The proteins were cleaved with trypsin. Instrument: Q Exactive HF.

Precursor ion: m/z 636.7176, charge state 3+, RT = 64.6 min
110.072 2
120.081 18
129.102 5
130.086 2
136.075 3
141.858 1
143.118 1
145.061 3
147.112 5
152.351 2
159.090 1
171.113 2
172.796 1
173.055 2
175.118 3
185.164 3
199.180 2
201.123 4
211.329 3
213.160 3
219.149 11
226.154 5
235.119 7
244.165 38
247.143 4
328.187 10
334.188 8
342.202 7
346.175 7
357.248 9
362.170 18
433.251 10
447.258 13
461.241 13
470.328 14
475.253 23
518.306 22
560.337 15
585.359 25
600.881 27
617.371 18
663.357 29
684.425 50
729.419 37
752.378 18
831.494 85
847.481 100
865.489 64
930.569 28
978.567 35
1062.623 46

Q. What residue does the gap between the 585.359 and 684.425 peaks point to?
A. The step is 99.066; valine (V) has residue mass 99.068 and matches it.

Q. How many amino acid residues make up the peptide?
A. Number of residues: 17.

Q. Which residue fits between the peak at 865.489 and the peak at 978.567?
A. The spacing comes out at 113.078. That corresponds to leucine or isoleucine (L/I), residue mass 113.084.

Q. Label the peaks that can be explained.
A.
- Imm-H, 110.072
- Imm-F, 120.081
- y1-H2O, 129.102
- y1-NH3, 130.086
- y1, 147.112
- int(LV-CO), 185.164
- int(LV), 213.160
- int(VF-CO), 219.149
- y2-H2O, 226.154
- int(PH), 235.119
- y2, 244.165
- int(VF), 247.143
- int(VDL), 328.187
- int(PHV), 334.188
- int(DLL), 342.202
- y3, 357.248
- int(FVD), 362.170
- b8++, 433.251
- int(VVFT), 447.258
- int(VFVD), 461.241
- y4, 470.328
- int(FVDL), 475.253
- b5, 518.306
- y5, 585.359
- b6, 617.371
- y6, 684.425
- y7, 831.494
- b8-H2O, 847.481
- b8, 865.489
- y8, 930.569
- b9, 978.567

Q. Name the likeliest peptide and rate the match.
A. IAPHVVFTLVFVDLLPK (very high, 99%)

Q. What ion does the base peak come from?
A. The peak at m/z 847.481 comes from b8-H2O, that is, the first 8 residues (IAPHVVFT), charge 1+ after loss of water.

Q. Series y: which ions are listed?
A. y1, y2, y3, y4, y5, y6, y7 and y8.